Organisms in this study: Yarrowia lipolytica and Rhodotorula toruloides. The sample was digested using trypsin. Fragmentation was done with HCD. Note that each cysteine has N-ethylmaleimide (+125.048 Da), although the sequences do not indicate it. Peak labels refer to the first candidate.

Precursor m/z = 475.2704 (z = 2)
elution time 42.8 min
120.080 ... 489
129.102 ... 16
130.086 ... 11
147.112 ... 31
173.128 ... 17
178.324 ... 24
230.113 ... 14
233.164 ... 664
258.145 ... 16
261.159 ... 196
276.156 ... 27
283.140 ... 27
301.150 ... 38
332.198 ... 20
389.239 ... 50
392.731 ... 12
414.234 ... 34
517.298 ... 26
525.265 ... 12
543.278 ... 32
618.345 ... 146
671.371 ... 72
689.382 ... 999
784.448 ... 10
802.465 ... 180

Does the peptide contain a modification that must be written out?
No, none to report.

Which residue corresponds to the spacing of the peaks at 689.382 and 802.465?
Gap of 113.083 observed, consistent with residue mass 113.084 for leucine or isoleucine (L/I).

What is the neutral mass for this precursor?
948.526 Da, calculated as (m/z − 1.00728) × 2.

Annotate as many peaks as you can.
689.382 = y6, 233.164 = a2, 120.080 = Imm-F, 261.159 = b2, 802.465 = y7, 618.345 = y5, 671.371 = y6-H2O, 389.239 = y3, 301.150 = int. ATQ, 414.234 = int. LATQ, 147.112 = y1, 283.140 = int. ATQ-H2O, 276.156 = y2, 517.298 = y4, 332.198 = b3, 258.145 = y2-H2O, 129.102 = y1-H2O, 230.113 = int. TQ, 392.731 = y7-H2O^2, 130.086 = y1-NH3

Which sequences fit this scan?
FLATQLEK [firm, 99%]

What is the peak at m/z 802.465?
Ion: y7. m/z: 802.465. Corresponds to the last 7 residues (LATQLEK), charge 1+.